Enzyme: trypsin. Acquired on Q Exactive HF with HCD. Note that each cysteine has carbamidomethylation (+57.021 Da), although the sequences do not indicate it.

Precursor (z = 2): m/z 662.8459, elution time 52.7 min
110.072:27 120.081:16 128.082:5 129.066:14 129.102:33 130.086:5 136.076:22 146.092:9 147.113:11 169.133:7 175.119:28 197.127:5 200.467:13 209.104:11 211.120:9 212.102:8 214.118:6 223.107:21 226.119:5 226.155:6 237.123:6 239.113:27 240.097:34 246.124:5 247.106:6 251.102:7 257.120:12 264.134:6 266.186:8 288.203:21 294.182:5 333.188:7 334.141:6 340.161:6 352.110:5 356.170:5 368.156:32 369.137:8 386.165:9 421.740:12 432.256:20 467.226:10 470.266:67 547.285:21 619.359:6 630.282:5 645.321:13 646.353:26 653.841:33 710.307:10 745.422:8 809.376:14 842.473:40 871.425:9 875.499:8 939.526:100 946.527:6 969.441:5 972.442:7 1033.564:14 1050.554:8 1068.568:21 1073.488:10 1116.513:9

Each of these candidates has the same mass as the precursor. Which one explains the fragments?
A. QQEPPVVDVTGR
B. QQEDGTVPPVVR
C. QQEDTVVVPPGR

A, which is QQEPPVVDVTGR.

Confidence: 0.99
Ion assignments: internal PV-CO at 169.133, y(1) at 175.119, internal PV at 197.127, b(2)-H2O at 239.113, b(2)-NH3 at 240.097, internal PPV at 294.182, y(3) at 333.188, b(3)-H2O at 368.156, b(3)-NH3 at 369.137, b(3) at 386.165, y(8)++ at 421.740, y(4) at 432.256, y(9)++ at 470.266, y(5) at 547.285, y(6) at 646.353, prec-H2O++ at 653.841, y(7) at 745.422, y(8) at 842.473, y(9) at 939.526, y(10)-H2O at 1050.554, y(10) at 1068.568